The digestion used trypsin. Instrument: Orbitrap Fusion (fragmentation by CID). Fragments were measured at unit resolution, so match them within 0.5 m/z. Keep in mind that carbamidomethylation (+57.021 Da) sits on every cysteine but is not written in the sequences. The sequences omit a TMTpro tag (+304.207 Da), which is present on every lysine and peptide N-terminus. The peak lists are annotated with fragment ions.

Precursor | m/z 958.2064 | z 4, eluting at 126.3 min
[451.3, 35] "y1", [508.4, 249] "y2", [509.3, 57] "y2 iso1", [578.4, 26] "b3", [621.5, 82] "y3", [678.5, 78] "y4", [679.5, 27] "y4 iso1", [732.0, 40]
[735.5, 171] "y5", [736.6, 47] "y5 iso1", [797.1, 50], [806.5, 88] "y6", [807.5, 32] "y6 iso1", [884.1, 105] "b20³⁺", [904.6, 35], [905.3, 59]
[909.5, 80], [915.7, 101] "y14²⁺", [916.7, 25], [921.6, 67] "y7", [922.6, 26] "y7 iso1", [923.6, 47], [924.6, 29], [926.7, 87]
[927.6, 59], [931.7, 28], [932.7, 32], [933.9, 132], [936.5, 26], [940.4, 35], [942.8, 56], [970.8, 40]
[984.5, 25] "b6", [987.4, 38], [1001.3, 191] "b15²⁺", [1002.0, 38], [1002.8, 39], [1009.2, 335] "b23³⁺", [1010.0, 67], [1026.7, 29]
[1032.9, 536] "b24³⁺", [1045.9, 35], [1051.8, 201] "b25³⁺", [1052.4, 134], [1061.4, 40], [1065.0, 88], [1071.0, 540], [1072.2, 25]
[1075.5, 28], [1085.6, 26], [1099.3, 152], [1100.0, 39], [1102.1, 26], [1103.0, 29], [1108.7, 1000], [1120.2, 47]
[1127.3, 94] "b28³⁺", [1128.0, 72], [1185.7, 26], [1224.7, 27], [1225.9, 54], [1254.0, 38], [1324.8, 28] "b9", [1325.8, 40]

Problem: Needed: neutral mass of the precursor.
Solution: (m/z − 1.00728) × 4 = 3828.796 Da.

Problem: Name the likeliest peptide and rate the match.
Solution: GTDYENVQIHMGTIHPEFCDEMDAGGLGK (confident, 99%)